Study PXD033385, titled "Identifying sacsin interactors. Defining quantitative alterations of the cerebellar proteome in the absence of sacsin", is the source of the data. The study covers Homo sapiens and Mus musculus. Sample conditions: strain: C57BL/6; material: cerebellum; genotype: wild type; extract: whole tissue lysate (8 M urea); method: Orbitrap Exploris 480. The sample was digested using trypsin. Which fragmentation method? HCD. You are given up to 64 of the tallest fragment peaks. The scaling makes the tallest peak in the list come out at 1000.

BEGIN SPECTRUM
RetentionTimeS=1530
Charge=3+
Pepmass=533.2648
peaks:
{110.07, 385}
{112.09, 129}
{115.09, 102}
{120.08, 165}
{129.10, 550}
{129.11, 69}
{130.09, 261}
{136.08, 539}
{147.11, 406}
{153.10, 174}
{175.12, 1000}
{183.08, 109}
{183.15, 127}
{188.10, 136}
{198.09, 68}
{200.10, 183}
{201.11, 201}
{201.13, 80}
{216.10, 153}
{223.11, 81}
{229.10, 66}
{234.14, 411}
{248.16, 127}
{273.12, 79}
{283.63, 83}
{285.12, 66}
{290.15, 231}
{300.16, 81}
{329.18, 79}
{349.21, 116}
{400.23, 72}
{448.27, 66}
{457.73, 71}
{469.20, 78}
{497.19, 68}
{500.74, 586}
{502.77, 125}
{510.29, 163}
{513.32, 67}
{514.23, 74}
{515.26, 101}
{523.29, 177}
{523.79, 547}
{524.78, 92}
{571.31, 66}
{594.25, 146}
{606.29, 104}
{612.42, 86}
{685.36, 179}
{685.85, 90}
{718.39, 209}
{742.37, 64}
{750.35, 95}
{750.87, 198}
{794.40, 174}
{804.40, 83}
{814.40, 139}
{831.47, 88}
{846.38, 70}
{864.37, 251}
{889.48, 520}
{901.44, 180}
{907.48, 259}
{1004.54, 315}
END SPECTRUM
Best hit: PMGNGHPISC[Carbamidomethyl]VVTTK
Reliability: almost certain
Modifications: carbamidomethylation on C10
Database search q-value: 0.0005
Organism: Mus musculus
Precursor neutral mass: 1596.773 Da
Order taken from the database: G3-G5, S9-V11
Peak annotations: 110.07 imm. H | 129.10 y1-H2O | 130.09 y1-NH3 | 147.11 y1 | 201.11 a2 | 229.10 b2 | 248.16 y2 | 349.21 y3 | 448.27 y4 | 502.77 y9++ | 571.31 y10++ | 594.25 b6 | 685.36 y13++ | 742.37 y14-NH3++ | 750.87 y14++ | 794.40 y7 | 889.48 y8-H2O | 907.48 y8 | 1004.54 y9